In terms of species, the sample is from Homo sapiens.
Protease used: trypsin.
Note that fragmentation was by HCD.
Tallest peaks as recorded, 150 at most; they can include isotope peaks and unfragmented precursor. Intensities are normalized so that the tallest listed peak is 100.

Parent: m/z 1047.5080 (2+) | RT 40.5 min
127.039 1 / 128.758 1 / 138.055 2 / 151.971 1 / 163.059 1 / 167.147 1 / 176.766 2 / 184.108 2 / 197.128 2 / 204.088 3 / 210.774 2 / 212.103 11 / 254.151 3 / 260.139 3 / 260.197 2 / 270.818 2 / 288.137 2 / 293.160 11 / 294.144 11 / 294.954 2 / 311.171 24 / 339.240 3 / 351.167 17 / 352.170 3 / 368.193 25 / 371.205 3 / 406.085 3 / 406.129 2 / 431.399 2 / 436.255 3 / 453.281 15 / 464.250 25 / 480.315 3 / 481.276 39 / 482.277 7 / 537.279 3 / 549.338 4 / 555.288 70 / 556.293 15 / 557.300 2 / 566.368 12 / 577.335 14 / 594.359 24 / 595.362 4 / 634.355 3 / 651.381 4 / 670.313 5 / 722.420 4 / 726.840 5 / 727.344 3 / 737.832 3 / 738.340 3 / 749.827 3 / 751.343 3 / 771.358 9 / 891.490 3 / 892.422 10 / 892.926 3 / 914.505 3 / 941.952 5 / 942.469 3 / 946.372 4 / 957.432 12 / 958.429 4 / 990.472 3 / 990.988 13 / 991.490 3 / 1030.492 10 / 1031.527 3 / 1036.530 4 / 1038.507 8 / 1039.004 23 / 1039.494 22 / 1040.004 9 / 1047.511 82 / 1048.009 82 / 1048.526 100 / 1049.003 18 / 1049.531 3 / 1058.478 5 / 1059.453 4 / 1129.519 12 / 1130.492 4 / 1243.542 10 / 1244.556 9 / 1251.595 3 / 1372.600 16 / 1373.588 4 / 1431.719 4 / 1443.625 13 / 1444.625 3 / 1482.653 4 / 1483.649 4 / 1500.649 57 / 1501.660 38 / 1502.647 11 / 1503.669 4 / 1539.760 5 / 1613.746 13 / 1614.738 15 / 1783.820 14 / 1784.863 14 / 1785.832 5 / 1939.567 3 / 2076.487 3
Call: NPVGLIGAENATGETDPSHSK (0.99)
Error: -0.5 ppm
Share of listed intensity explained: 72%
Bond coverage: 16 of 20
From protein: Biotinidase (BTD, P43251)
Protein's organism: Homo sapiens
Neutral mass: 2093.001 Da
Residues whose order the peaks leave open: G13-E14, P17-S18, H19-K21
Labelled peaks:
| m/z | ion |
|---|---|
| 184.108 | a2 |
| 197.128 | int PV |
| 212.103 | b2 |
| 254.151 | int PVG |
| 293.160 | b3-H2O |
| 294.144 | b3-NH3 |
| 311.171 | b3 |
| 351.167 | b4-NH3 |
| 352.170 | b4-NH3 isotope |
| 368.193 | b4 |
| 371.205 | y3 |
| 453.281 | a5 |
| 464.250 | b5-NH3 |
| 480.315 | int PVGLI |
| 481.276 | b5 |
| 482.277 | b5 isotope |
| 537.279 | y5-H2O |
| 555.288 | y5 |
| 556.293 | y5 isotope |
| 557.300 | y5 2nd isotope |
| 566.368 | a6 |
| 577.335 | b6-NH3 |
| 594.359 | b6 |
| 595.362 | b6 isotope |
| 634.355 | b7-NH3 |
| 651.381 | b7 |
| 670.313 | y6 |
| 722.420 | b8 |
| 771.358 | y7 |
| 892.422 | y18++ |
| 892.926 | y18++ isotope |
| 941.952 | y19++ |
| 957.432 | y9 |
| 958.429 | y9 isotope |
| 990.472 | y20++ |
| 1036.530 | b11 |
| 1038.507 | parent-H2O++ |
| 1039.004 | parent-NH3++ |
| 1047.511 | parent++ |
| 1048.009 | parent++ isotope |
| 1058.478 | y10 |
| 1129.519 | y11 |
| 1243.542 | y12 |
| 1244.556 | y12 isotope |
| 1372.600 | y13 |
| 1443.625 | y14 |
| 1444.625 | y14 isotope |
| 1482.653 | y15-H2O |
| 1483.649 | y15-NH3 |
| 1500.649 | y15 |
| 1501.660 | y15 isotope |
| 1613.746 | y16 |
| 1614.738 | y16 isotope |
| 1783.820 | y18 |